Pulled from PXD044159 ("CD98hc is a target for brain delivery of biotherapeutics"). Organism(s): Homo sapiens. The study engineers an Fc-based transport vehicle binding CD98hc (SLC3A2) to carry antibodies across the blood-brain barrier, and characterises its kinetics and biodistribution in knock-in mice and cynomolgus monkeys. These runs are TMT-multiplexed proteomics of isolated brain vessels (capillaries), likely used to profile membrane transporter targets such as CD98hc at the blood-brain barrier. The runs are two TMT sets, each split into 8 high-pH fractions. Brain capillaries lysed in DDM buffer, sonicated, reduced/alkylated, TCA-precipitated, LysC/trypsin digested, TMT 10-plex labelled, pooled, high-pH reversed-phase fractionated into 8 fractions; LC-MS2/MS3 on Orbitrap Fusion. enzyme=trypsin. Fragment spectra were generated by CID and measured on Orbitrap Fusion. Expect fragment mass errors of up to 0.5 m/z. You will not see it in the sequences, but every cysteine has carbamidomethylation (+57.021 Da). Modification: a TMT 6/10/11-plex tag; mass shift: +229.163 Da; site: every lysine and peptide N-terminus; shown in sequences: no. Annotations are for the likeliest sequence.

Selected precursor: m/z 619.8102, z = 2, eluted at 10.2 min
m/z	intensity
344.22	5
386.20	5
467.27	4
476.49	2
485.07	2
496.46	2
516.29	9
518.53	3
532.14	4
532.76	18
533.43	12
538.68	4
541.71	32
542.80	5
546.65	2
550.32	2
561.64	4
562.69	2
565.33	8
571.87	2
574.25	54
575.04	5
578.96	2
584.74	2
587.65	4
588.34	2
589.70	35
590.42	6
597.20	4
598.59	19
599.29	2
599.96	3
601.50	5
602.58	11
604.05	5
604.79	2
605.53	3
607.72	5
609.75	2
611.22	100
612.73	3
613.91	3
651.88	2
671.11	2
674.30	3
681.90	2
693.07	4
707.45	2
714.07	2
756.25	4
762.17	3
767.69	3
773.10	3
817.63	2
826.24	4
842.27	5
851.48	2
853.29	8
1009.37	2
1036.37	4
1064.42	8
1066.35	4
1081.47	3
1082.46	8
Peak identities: 565.33: y4, 853.29: y6 +CQ, 386.20: b1 +R, 674.30: b3 +CQ, 1064.42: b6 +VCM, 532.76: b6^2+, 756.25: b4-17, 611.22: precursor-18^2+
Sequences that fit:
* RCQVCMR (confidence 95%)
Backbone bonds with an ion: 3 of 6
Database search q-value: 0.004
Protein: Collagen alpha-1(IV) chain (COL4A1, P02462)